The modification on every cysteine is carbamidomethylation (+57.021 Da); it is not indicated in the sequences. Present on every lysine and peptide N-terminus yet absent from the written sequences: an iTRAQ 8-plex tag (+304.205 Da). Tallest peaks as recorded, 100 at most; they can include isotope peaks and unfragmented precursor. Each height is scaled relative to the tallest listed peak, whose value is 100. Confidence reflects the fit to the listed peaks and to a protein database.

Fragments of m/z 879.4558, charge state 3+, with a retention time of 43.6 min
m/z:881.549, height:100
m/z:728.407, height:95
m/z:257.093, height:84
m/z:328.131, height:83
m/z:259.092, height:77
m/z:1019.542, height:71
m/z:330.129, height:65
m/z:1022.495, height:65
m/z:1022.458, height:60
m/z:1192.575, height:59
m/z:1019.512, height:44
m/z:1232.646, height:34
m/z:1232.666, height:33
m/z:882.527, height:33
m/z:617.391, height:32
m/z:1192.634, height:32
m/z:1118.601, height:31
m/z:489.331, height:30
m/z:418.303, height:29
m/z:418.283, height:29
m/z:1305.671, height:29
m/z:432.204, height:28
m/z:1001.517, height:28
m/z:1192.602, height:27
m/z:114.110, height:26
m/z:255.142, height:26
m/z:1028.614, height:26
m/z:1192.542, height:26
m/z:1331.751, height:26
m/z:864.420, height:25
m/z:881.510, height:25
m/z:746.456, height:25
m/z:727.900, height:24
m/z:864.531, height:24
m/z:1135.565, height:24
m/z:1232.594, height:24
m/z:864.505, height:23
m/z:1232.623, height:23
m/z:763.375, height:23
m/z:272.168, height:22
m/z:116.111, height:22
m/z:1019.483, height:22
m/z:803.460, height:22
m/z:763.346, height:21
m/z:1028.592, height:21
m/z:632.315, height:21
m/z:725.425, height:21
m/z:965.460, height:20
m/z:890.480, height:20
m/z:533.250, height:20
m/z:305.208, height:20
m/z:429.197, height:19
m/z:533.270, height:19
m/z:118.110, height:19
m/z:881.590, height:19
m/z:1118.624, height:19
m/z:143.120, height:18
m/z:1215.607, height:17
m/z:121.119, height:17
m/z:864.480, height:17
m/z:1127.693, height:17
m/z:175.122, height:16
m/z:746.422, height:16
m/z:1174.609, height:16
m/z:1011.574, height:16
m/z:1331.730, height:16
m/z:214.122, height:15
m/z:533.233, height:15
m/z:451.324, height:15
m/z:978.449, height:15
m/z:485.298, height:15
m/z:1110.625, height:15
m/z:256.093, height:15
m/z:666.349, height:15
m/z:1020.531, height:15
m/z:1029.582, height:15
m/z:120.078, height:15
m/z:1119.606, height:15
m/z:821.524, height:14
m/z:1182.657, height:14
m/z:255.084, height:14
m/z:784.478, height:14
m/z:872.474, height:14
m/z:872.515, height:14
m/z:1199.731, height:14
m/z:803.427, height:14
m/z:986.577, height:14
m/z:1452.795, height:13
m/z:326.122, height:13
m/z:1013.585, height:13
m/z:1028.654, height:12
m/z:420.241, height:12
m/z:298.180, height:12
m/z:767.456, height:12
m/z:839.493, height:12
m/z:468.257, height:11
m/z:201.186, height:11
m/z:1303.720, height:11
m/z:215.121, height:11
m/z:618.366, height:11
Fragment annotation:
m/z 175.12: y1 +R
m/z 272.17: y2 +P
m/z 432.20: y3 +C
m/z 533.25: y4 +T
m/z 632.32: y5 +V
m/z 763.35: y6 +M
m/z 864.42: y7 +T
m/z 965.46: y8 +T
m/z 1022.46: y9 +G
m/z 1135.57: y10 +I
m/z 1192.58: y11 +G
m/z 1305.67: y12 +I
m/z 418.30: b1 +L
m/z 489.33: b2 +A
m/z 617.39: b3 +Q
m/z 746.42: b4 +E
m/z 803.46: b5 +G
m/z 890.48: b6 +S
m/z 1019.54: b7 +E
m/z 1118.60: b8 +V
m/z 1232.65: b9 +N
m/z 1331.73: b10 +V
m/z 255.14: y2-NH3
m/z 872.47: b6-H2O
m/z 1001.52: b7-H2O
m/z 1215.61: b9-NH3
m/z 1303.72: a10
m/z 114.11: reporter ion
m/z 116.11: reporter ion
m/z 118.11: reporter ion
m/z 121.12: reporter ion
m/z 1119.61: b8 isotope
Leading candidate: LAQEGSEVNVIGIGTTMVTCPR
P(correct): 0.99
PTMs: only the fixed ones
Molecular formula: C104[13C]7H190N31[15N]O37S2
Mass error: -6.1 ppm
Backbone bonds with an ion: 21 of 21
Protein match: Nicotinate phosphoribosyltransferase (NAPRT, A0ABI7VUL0)
Location: 366-387
Taxon: Felis catus
Residues whose order the peaks leave open: none

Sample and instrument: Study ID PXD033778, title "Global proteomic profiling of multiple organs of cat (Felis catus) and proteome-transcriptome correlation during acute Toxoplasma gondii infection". Taxon: Felis catus. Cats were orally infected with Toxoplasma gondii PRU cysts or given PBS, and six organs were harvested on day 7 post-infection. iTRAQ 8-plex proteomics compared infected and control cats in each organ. Experimental condition: time: 7 days post-infection. The digest was prepared with trypsin. Acquisition instrument: TripleTOF 5600.